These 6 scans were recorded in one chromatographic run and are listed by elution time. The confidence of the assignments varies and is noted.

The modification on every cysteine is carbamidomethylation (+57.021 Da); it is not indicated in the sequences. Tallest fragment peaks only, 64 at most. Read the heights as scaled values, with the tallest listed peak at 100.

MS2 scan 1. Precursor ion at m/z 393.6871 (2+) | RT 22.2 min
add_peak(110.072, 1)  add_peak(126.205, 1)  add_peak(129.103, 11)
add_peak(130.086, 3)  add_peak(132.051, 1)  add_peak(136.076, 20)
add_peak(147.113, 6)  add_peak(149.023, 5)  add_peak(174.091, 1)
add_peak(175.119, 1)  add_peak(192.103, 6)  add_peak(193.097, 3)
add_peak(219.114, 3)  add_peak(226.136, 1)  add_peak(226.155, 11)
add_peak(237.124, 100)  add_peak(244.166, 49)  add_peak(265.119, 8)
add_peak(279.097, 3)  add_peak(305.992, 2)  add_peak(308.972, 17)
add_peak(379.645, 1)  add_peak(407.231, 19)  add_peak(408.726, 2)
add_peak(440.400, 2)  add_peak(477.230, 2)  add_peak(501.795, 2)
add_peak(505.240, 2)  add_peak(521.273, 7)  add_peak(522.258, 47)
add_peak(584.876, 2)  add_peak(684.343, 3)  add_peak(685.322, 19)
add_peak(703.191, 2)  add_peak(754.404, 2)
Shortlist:
  TYN(deam)YPK (99%)
Chemical formula: C37H51N7O12
Theoretical neutral mass: 785.3596 Da
Bond coverage: 5 of 5
Measured neutral mass: 785.360 Da
Peak annotations:
add_peak(110.072, 1)(unknown)  add_peak(126.205, 1)(unknown)  add_peak(129.103, 11)(y1-H2O)
add_peak(130.086, 3)(y1-NH3)  add_peak(132.051, 1)(unknown)  add_peak(136.076, 20)(immonium Y)
add_peak(147.113, 6)(y1)  add_peak(149.023, 5)(unknown)  add_peak(174.091, 1)(unknown)
add_peak(175.119, 1)(unknown)  add_peak(192.103, 6)(unknown)  add_peak(193.097, 3)(unknown)
add_peak(219.114, 3)(unknown)  add_peak(226.136, 1)(unknown)  add_peak(226.155, 11)(y2-H2O)
add_peak(237.124, 100)(a2)  add_peak(244.166, 49)(y2)  add_peak(265.119, 8)(b2)
add_peak(279.097, 3)(int YN(deam))  add_peak(305.992, 2)(unknown)  add_peak(308.972, 17)(unknown)
add_peak(379.645, 1)(unknown)  add_peak(407.231, 19)(y3)  add_peak(408.726, 2)(unknown)
add_peak(440.400, 2)(unknown)  add_peak(477.230, 2)(unknown)  add_peak(501.795, 2)(unknown)
add_peak(505.240, 2)(unknown)  add_peak(521.273, 7)(unknown)  add_peak(522.258, 47)(y4)
add_peak(584.876, 2)(unknown)  add_peak(684.343, 3)(unknown)  add_peak(685.322, 19)(y5)
add_peak(703.191, 2)(unknown)  add_peak(754.404, 2)(unknown)

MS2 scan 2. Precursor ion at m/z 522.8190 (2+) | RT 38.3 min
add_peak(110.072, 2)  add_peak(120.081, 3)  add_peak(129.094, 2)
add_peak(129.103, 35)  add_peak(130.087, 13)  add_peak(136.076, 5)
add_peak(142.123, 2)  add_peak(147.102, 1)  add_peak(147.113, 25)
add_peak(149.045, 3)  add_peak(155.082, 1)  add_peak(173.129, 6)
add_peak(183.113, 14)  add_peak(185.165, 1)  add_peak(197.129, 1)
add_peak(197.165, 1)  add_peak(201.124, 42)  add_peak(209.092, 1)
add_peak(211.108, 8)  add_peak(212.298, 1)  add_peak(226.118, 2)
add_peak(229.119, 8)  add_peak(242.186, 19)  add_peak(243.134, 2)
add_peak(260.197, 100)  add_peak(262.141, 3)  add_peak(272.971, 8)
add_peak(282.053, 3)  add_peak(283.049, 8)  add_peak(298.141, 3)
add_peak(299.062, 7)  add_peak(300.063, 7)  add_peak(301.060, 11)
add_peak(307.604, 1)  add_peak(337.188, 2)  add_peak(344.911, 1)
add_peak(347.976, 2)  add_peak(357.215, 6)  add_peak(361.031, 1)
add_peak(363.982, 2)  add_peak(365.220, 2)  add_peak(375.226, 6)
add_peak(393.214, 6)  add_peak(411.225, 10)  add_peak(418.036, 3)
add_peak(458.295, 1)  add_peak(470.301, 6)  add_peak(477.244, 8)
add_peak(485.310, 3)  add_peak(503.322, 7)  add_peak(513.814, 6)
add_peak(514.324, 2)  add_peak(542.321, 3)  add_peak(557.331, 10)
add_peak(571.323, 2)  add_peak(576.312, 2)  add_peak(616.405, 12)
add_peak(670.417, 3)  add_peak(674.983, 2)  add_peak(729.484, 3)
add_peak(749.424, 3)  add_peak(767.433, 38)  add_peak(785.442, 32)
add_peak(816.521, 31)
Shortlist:
  EVSLLKDLK (70%)
  EVSLLKN(deam)LK (20%)
Different peptides fit this precursor.
Measured neutral mass: 1043.623 Da
Peak annotations for the leading candidate:
add_peak(110.072, 2)(unknown)  add_peak(120.081, 3)(unknown)  add_peak(129.094, 2)(unknown)
add_peak(129.103, 35)(y1-H2O)  add_peak(130.087, 13)(y1-NH3)  add_peak(136.076, 5)(unknown)
add_peak(142.123, 2)(unknown)  add_peak(147.102, 1)(unknown)  add_peak(147.113, 25)(y1)
add_peak(149.045, 3)(unknown)  add_peak(155.082, 1)(unknown)  add_peak(173.129, 6)(unknown)
add_peak(183.113, 14)(unknown)  add_peak(185.165, 1)(unknown)  add_peak(197.129, 1)(unknown)
add_peak(197.165, 1)(unknown)  add_peak(201.124, 42)(a2)  add_peak(209.092, 1)(unknown)
add_peak(211.108, 8)(b2-H2O)  add_peak(212.298, 1)(unknown)  add_peak(226.118, 2)(unknown)
add_peak(229.119, 8)(b2)  add_peak(242.186, 19)(y2-H2O)  add_peak(243.134, 2)(unknown)
add_peak(260.197, 100)(y2)  add_peak(262.141, 3)(unknown)  add_peak(272.971, 8)(unknown)
add_peak(282.053, 3)(unknown)  add_peak(283.049, 8)(unknown)  add_peak(298.141, 3)(b3-H2O)
add_peak(299.062, 7)(unknown)  add_peak(300.063, 7)(unknown)  add_peak(301.060, 11)(unknown)
add_peak(307.604, 1)(unknown)  add_peak(337.188, 2)(unknown)  add_peak(344.911, 1)(unknown)
add_peak(347.976, 2)(unknown)  add_peak(357.215, 6)(y3-H2O)  add_peak(361.031, 1)(unknown)
add_peak(363.982, 2)(unknown)  add_peak(365.220, 2)(unknown)  add_peak(375.226, 6)(y3)
add_peak(393.214, 6)(unknown)  add_peak(411.225, 10)(b4-H2O)  add_peak(418.036, 3)(unknown)
add_peak(458.295, 1)(y8^2+)  add_peak(470.301, 6)(int LLKD)  add_peak(477.244, 8)(unknown)
add_peak(485.310, 3)(y4-H2O)  add_peak(503.322, 7)(y4)  add_peak(513.814, 6)(p-H2O^2+)
add_peak(514.324, 2)(a5)  add_peak(542.321, 3)(b5)  add_peak(557.331, 10)(unknown)
add_peak(571.323, 2)(unknown)  add_peak(576.312, 2)(unknown)  add_peak(616.405, 12)(y5)
add_peak(670.417, 3)(b6)  add_peak(674.983, 2)(unknown)  add_peak(729.484, 3)(y6)
add_peak(749.424, 3)(unknown)  add_peak(767.433, 38)(b7-H2O)  add_peak(785.442, 32)(b7)
add_peak(816.521, 31)(y7)

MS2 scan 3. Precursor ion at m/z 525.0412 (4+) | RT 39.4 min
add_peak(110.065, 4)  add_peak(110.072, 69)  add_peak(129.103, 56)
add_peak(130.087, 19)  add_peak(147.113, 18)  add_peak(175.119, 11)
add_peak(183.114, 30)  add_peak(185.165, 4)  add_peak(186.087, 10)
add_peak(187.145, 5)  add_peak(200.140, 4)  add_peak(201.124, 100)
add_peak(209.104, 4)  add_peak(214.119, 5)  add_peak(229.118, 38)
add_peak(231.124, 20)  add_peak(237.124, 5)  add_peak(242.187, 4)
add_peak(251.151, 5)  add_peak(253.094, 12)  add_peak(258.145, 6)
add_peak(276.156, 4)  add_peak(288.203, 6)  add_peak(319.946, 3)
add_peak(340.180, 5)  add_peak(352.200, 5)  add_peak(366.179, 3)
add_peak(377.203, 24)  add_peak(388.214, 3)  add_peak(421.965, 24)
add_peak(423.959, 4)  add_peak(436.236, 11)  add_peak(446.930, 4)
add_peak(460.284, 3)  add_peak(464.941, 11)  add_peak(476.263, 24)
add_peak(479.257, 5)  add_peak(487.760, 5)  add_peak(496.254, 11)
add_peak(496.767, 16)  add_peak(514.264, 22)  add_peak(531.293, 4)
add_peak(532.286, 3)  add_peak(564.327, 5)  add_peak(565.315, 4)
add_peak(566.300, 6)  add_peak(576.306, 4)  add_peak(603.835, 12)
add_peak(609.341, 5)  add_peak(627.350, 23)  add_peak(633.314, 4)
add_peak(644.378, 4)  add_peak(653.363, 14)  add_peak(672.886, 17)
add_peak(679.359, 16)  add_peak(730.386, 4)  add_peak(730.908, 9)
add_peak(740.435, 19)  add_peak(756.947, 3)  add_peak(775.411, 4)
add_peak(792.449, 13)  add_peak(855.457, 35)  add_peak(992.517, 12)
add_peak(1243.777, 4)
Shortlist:
  DLKHANIVTLHDIIHTEK (99%)
Chemical formula: C93H153N27O28
Theoretical neutral mass: 2096.1378 Da
Bond coverage: 13 of 17
Measured neutral mass: 2096.136 Da
Peak annotations:
add_peak(110.065, 4)(unknown)  add_peak(110.072, 69)(immonium H)  add_peak(129.103, 56)(y1-H2O)
add_peak(130.087, 19)(y1-NH3)  add_peak(147.113, 18)(y1)  add_peak(175.119, 11)(unknown)
add_peak(183.114, 30)(unknown)  add_peak(185.165, 4)(unknown)  add_peak(186.087, 10)(int AN)
add_peak(187.145, 5)(unknown)  add_peak(200.140, 4)(unknown)  add_peak(201.124, 100)(a2)
add_peak(209.104, 4)(int HA)  add_peak(214.119, 5)(unknown)  add_peak(229.118, 38)(b2)
add_peak(231.124, 20)(unknown)  add_peak(237.124, 5)(unknown)  add_peak(242.187, 4)(int LK)
add_peak(251.151, 5)(int LH)  add_peak(253.094, 12)(int HD)  add_peak(258.145, 6)(y2-H2O)
add_peak(276.156, 4)(y2)  add_peak(288.203, 6)(unknown)  add_peak(319.946, 3)(unknown)
add_peak(340.180, 5)(b6^2+)  add_peak(352.200, 5)(int TLH)  add_peak(366.179, 3)(int LHD)
add_peak(377.203, 24)(y3)  add_peak(388.214, 3)(b7-NH3^2+)  add_peak(421.965, 24)(unknown)
add_peak(423.959, 4)(unknown)  add_peak(436.236, 11)(unknown)  add_peak(446.930, 4)(unknown)
add_peak(460.284, 3)(unknown)  add_peak(464.941, 11)(unknown)  add_peak(476.263, 24)(b4-H2O)
add_peak(479.257, 5)(unknown)  add_peak(487.760, 5)(y8-H2O^2+)  add_peak(496.254, 11)(y4-H2O)
add_peak(496.767, 16)(y8^2+)  add_peak(514.264, 22)(y4)  add_peak(531.293, 4)(unknown)
add_peak(532.286, 3)(unknown)  add_peak(564.327, 5)(unknown)  add_peak(565.315, 4)(b5)
add_peak(566.300, 6)(unknown)  add_peak(576.306, 4)(unknown)  add_peak(603.835, 12)(y10^2+)
add_peak(609.341, 5)(y5-H2O)  add_peak(627.350, 23)(y5)  add_peak(633.314, 4)(unknown)
add_peak(644.378, 4)(unknown)  add_peak(653.363, 14)(y11^2+)  add_peak(672.886, 17)(unknown)
add_peak(679.359, 16)(b6)  add_peak(730.386, 4)(unknown)  add_peak(730.908, 9)(unknown)
add_peak(740.435, 19)(y6)  add_peak(756.947, 3)(unknown)  add_peak(775.411, 4)(b7-NH3)
add_peak(792.449, 13)(b7)  add_peak(855.457, 35)(y7)  add_peak(992.517, 12)(y8)
add_peak(1243.777, 4)(unknown)

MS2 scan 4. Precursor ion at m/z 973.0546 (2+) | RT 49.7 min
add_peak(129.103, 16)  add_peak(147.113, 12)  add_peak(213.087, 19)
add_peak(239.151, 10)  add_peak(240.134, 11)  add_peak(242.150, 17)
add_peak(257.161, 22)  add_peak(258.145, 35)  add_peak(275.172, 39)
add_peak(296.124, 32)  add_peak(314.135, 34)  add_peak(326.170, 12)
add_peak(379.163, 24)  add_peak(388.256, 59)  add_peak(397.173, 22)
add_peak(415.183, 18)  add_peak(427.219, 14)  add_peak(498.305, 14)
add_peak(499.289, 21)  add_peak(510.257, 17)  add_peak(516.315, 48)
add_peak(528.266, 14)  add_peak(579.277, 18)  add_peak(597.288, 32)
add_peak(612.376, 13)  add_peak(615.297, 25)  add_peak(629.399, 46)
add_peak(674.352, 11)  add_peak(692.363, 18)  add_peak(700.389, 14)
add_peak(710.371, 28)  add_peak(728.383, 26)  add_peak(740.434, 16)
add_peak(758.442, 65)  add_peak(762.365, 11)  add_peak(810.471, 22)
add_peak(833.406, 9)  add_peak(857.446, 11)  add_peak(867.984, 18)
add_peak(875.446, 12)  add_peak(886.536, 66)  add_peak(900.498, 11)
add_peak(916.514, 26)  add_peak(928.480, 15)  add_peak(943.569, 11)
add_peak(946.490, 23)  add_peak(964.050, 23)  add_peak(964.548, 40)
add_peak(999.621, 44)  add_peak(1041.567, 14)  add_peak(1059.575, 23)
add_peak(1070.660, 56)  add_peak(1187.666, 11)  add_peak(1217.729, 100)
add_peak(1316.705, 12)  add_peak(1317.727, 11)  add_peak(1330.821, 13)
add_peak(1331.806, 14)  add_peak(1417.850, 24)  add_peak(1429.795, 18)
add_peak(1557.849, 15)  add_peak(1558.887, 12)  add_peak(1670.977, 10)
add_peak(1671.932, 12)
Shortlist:
  LPDTTSIFALKEIQLQK (99%)
Chemical formula: C89H149N21O27
Theoretical neutral mass: 1944.0932 Da
Bond coverage: 16 of 16
Measured neutral mass: 1944.095 Da
Peak annotations:
add_peak(129.103, 16)(y1-H2O)  add_peak(147.113, 12)(y1)  add_peak(213.087, 19)(int PD)
add_peak(239.151, 10)(unknown)  add_peak(240.134, 11)(unknown)  add_peak(242.150, 17)(int IQ)
add_peak(257.161, 22)(y2-H2O)  add_peak(258.145, 35)(y2-NH3)  add_peak(275.172, 39)(y2)
add_peak(296.124, 32)(int PDT-H2O)  add_peak(314.135, 34)(int PDT)  add_peak(326.170, 12)(b3)
add_peak(379.163, 24)(unknown)  add_peak(388.256, 59)(y3)  add_peak(397.173, 22)(unknown)
add_peak(415.183, 18)(int PDTT)  add_peak(427.219, 14)(b4)  add_peak(498.305, 14)(y4-H2O)
add_peak(499.289, 21)(y4-NH3)  add_peak(510.257, 17)(b5-H2O)  add_peak(516.315, 48)(y4)
add_peak(528.266, 14)(b5)  add_peak(579.277, 18)(unknown)  add_peak(597.288, 32)(b6-H2O)
add_peak(612.376, 13)(y5-NH3)  add_peak(615.297, 25)(b6)  add_peak(629.399, 46)(y5)
add_peak(674.352, 11)(unknown)  add_peak(692.363, 18)(unknown)  add_peak(700.389, 14)(a7)
add_peak(710.371, 28)(b7-H2O)  add_peak(728.383, 26)(b7)  add_peak(740.434, 16)(y6-H2O)
add_peak(758.442, 65)(y6)  add_peak(762.365, 11)(unknown)  add_peak(810.471, 22)(y14^2+)
add_peak(833.406, 9)(unknown)  add_peak(857.446, 11)(b8-H2O)  add_peak(867.984, 18)(y15^2+)
add_peak(875.446, 12)(b8)  add_peak(886.536, 66)(y7)  add_peak(900.498, 11)(unknown)
add_peak(916.514, 26)(y16^2+)  add_peak(928.480, 15)(b9-H2O)  add_peak(943.569, 11)(unknown)
add_peak(946.490, 23)(b9)  add_peak(964.050, 23)(p-H2O^2+)  add_peak(964.548, 40)(p-NH3^2+)
add_peak(999.621, 44)(y8)  add_peak(1041.567, 14)(b10-H2O)  add_peak(1059.575, 23)(b10)
add_peak(1070.660, 56)(y9)  add_peak(1187.666, 11)(b11)  add_peak(1217.729, 100)(y10)
add_peak(1316.705, 12)(b12)  add_peak(1317.727, 11)(unknown)  add_peak(1330.821, 13)(y11)
add_peak(1331.806, 14)(unknown)  add_peak(1417.850, 24)(y12)  add_peak(1429.795, 18)(b13)
add_peak(1557.849, 15)(b14)  add_peak(1558.887, 12)(unknown)  add_peak(1670.977, 10)(unknown)
add_peak(1671.932, 12)(unknown)

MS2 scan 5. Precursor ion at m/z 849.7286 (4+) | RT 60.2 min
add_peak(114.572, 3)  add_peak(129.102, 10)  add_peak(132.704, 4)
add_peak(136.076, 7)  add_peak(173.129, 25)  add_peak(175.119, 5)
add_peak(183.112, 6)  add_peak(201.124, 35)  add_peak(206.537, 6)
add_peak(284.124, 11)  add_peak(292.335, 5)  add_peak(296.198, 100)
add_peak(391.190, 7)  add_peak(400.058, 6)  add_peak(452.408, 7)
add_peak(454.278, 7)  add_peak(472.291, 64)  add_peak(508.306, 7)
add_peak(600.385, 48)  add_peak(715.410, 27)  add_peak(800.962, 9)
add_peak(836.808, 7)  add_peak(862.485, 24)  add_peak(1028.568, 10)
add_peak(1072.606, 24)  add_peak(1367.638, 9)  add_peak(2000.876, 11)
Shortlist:
  LSLPADIRLPEGYLEKLTLNSPIFDKPLSR (90%)
Chemical formula: C156H255N39O45
Theoretical neutral mass: 3394.8864 Da
Bond coverage: 8 of 29
Measured neutral mass: 3394.885 Da
Peak annotations:
add_peak(114.572, 3)(unknown)  add_peak(129.102, 10)(unknown)  add_peak(132.704, 4)(unknown)
add_peak(136.076, 7)(immonium Y)  add_peak(173.129, 25)(a2)  add_peak(175.119, 5)(y1)
add_peak(183.112, 6)(b2-H2O)  add_peak(201.124, 35)(b2)  add_peak(206.537, 6)(unknown)
add_peak(284.124, 11)(int PAD)  add_peak(292.335, 5)(unknown)  add_peak(296.198, 100)(b3-H2O)
add_peak(391.190, 7)(unknown)  add_peak(400.058, 6)(unknown)  add_peak(452.408, 7)(unknown)
add_peak(454.278, 7)(y4-H2O)  add_peak(472.291, 64)(y4)  add_peak(508.306, 7)(unknown)
add_peak(600.385, 48)(y5)  add_peak(715.410, 27)(y6)  add_peak(800.962, 9)(y14^2+)
add_peak(836.808, 7)(unknown)  add_peak(862.485, 24)(y7)  add_peak(1028.568, 10)(unknown)
add_peak(1072.606, 24)(y9)  add_peak(1367.638, 9)(unknown)  add_peak(2000.876, 11)(unknown)

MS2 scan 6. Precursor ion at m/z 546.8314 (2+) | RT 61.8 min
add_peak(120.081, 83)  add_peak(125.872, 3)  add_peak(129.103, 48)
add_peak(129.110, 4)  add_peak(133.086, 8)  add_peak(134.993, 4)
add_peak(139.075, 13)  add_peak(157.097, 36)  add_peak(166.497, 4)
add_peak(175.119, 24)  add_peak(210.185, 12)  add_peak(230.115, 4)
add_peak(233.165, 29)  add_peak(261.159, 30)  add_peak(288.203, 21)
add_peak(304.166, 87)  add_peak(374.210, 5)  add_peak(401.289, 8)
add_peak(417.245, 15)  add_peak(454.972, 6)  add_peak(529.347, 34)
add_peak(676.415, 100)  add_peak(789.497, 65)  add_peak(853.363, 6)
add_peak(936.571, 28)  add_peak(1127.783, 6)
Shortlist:
  (carb)-LFLFQLLR (99%)
Chemical formula: C54H85N13O11
Theoretical neutral mass: 1091.6492 Da
Bond coverage: 7 of 7
Measured neutral mass: 1091.648 Da
Peak annotations:
add_peak(120.081, 83)(immonium F)  add_peak(125.872, 3)(unknown)  add_peak(129.103, 48)(a1)
add_peak(129.110, 4)(unknown)  add_peak(133.086, 8)(unknown)  add_peak(134.993, 4)(unknown)
add_peak(139.075, 13)(unknown)  add_peak(157.097, 36)(b1)  add_peak(166.497, 4)(unknown)
add_peak(175.119, 24)(y1)  add_peak(210.185, 12)(unknown)  add_peak(230.115, 4)(unknown)
add_peak(233.165, 29)(int FL-CO)  add_peak(261.159, 30)(int FL)  add_peak(288.203, 21)(y2)
add_peak(304.166, 87)(b2)  add_peak(374.210, 5)(unknown)  add_peak(401.289, 8)(y3)
add_peak(417.245, 15)(b3)  add_peak(454.972, 6)(unknown)  add_peak(529.347, 34)(y4)
add_peak(676.415, 100)(y5)  add_peak(789.497, 65)(y6)  add_peak(853.363, 6)(unknown)
add_peak(936.571, 28)(y7)  add_peak(1127.783, 6)(unknown)

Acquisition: Source organism: Homo sapiens. Digestion: trypsin. Ions fragmented via HCD.